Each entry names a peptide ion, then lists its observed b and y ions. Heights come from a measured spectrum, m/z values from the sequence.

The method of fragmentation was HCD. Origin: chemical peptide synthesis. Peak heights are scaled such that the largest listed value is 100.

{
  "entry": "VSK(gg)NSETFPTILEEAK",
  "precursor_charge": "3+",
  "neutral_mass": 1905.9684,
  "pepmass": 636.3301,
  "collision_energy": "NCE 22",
  "msms": [[1148.6198, 5, "y10"], [1047.5721, 7, "y9"], [1007.4792, 35, "b8"], [904.4573, 5, "y15++"], [900.5037, 100, "y8"], [860.9412, 5, "y14++"], [860.4108, 22, "b7"], [803.4509, 14, "y7"], [759.3632, 7, "b6"], [702.4033, 8, "y6"], [659.8355, 2, "b11++"], [630.3206, 36, "b5"], [603.2935, 1, "b10++"], [589.3192, 11, "y5"], [552.7697, 2, "b9++"], [543.2885, 1, "b4"], [524.2897, 16, "y9++"], [504.2433, 12, "b8++"], [476.2351, 4, "y4"], [450.7555, 100, "y8++"], [430.7090, 10, "b7++"], [429.2456, 1, "b3"], [380.1852, 2, "b6++"], [347.1925, 2, "y3"], [218.1499, 3, "y2"], [187.1077, 3, "b2"], [147.1128, 2, "y1"]]
}

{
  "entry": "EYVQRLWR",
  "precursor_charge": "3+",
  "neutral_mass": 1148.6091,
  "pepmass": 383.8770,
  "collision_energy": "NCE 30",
  "msms": [[510.7905, 12, "y7++"], [474.2823, 12, "y3"], [429.2589, 100, "y6++"], [379.7246, 90, "y5++"], [361.1983, 12, "y2"], [315.6954, 24, "y4++"], [175.1190, 16, "y1"]]
}

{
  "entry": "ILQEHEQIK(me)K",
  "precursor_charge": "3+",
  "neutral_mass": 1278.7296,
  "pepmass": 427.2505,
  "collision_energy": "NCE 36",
  "msms": [[1053.5687, 4, "y8"], [925.5101, 53, "y7"], [878.4366, 9, "b7"], [796.4676, 65, "y6"], [659.4086, 78, "y5"], [583.8300, 49, "y9++"], [530.3661, 56, "y4"], [527.2880, 19, "y8++"], [463.2587, 24, "y7++"], [398.7374, 100, "y6++"], [355.2340, 2, "b3"], [289.2234, 94, "y2"], [227.1754, 24, "b2"], [147.1128, 34, "y1"]]
}

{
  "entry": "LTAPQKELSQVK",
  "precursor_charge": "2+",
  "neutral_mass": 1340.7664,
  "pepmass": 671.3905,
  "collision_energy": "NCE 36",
  "msms": [[1228.6896, 3, "y11"], [1127.6418, 14, "y10"], [1096.5997, 3, "b10"], [1056.6047, 59, "y9"], [968.5411, 3, "b9"], [959.5520, 20, "y8"], [831.4935, 63, "y7"], [768.4250, 7, "b7"], [703.3985, 36, "y6"], [614.8484, 3, "y11++"], [574.3559, 23, "y5"], [564.3246, 26, "y10++"], [528.8060, 100, "y9++"], [511.2875, 17, "b5"], [480.2797, 2, "y8++"], [461.2718, 23, "y4"], [416.2504, 3, "y7++"], [374.2398, 4, "y3"], [246.1812, 18, "y2"], [215.1390, 21, "b2"], [147.1128, 30, "y1"]]
}

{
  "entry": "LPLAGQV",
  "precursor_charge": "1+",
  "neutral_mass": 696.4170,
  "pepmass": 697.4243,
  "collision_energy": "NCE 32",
  "msms": [[584.3402, 91, "y6"], [580.3453, 49, "b6"], [487.2875, 6, "y5"], [452.2867, 24, "b5"], [395.2653, 67, "b4"], [374.2034, 16, "y4"], [324.2282, 61, "b3"], [303.1663, 7, "y3"], [246.1448, 14, "y2"], [211.1441, 100, "b2"]]
}

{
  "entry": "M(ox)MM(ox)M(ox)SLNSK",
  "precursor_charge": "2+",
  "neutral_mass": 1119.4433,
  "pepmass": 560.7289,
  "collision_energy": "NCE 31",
  "msms": [[973.4152, 29, "y8"], [887.3130, 4, "b7"], [842.3746, 100, "y7"], [773.2701, 4, "b6"], [695.3392, 70, "y6"], [660.1860, 4, "b5"], [573.1539, 9, "b4"], [548.3038, 47, "y5"], [487.2112, 26, "y8++"], [461.2718, 27, "y4"], [426.1186, 30, "b3"], [421.6910, 30, "y7++"], [348.1878, 55, "y3"], [279.0832, 51, "b2"], [234.1448, 63, "y2"], [147.1128, 39, "y1"]]
}

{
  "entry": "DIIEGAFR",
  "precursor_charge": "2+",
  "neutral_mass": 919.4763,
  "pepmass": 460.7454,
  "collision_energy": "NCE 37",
  "msms": [[692.3726, 89, "y6"], [579.2885, 100, "y5"], [450.2459, 92, "y4"], [393.2245, 5, "y3"], [342.2024, 2, "b3"], [322.1874, 7, "y2"], [229.1183, 35, "b2"], [175.1190, 28, "y1"]]
}

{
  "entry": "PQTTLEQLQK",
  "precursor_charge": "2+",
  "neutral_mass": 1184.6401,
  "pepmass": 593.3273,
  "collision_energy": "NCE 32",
  "msms": [[1088.5946, 20, "y9"], [1039.5419, 3, "b9"], [960.5360, 100, "y8"], [911.4833, 5, "b8"], [859.4883, 30, "y7"], [798.3992, 12, "b7"], [758.4407, 23, "y6"], [670.3406, 9, "b6"], [645.3566, 26, "y5"], [544.8010, 3, "y9++"], [541.2980, 8, "b5"], [516.3140, 17, "y4"], [428.2140, 8, "b4"], [388.2554, 18, "y3"], [327.1663, 21, "b3"], [275.1714, 17, "y2"], [226.1186, 93, "b2"], [147.1128, 26, "y1"]]
}

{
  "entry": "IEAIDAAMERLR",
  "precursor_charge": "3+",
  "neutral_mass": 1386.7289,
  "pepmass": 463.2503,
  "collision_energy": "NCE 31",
  "msms": [[961.4884, 2, "y8"], [704.3872, 1, "y5"], [637.8297, 59, "y11++"], [573.3084, 100, "y10++"], [537.7899, 15, "y9++"], [481.2478, 17, "y8++"], [444.3041, 2, "y3"], [423.7343, 33, "y7++"], [388.2158, 1, "y6++"], [314.1711, 4, "b3"], [288.2030, 2, "y2"], [243.1339, 17, "b2"], [222.6557, 1, "y3++"], [175.1190, 13, "y1"]]
}

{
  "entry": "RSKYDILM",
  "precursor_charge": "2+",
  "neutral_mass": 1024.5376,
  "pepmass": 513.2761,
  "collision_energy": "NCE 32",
  "msms": [[876.4938, 18, "b7"], [763.4097, 92, "b6"], [650.3256, 100, "b5"], [535.2987, 11, "b4"], [438.7505, 16, "b7++"], [382.2085, 76, "b6++"], [372.2354, 5, "b3"], [325.6665, 30, "b5++"], [263.1424, 34, "y2"], [150.0583, 38, "y1"]]
}